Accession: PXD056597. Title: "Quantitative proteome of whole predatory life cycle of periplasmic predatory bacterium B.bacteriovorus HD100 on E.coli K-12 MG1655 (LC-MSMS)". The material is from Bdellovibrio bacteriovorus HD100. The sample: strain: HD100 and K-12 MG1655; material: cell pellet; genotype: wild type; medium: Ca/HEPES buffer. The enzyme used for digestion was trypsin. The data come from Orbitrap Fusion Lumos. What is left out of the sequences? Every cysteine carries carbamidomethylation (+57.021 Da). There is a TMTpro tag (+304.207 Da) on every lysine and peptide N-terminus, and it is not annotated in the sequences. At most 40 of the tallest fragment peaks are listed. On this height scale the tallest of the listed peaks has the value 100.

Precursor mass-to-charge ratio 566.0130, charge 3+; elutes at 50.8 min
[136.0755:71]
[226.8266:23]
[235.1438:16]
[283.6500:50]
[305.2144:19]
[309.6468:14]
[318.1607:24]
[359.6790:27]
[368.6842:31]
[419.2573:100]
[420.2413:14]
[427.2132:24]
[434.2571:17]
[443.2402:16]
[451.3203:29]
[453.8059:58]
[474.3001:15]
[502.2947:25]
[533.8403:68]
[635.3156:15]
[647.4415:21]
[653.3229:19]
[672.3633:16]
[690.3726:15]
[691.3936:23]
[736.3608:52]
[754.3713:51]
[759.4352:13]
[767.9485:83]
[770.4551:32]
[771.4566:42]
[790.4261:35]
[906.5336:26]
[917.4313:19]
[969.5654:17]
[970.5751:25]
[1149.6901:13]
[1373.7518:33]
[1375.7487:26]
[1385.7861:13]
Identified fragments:
| m/z | ion |
|---|---|
| 305.21 | whole tag |
| 434.26 | b1+ |
| 453.81 | y5++ |
| 790.43 | b5+ |
| 1149.69 | y8+ |
Potential peptides:
1. EIGADVTVKR, probability 90%
PTMs: only the fixed ones; Formula: C62[13C]14H132N16[15N]4O22; Error: -0.3 ppm; Explained intensity: 12%; From protein: Elongation factor Ts (tsf, P61331); Protein's organism: Bdellovibrio bacteriovorus; Neutral mass: 1695.017 Da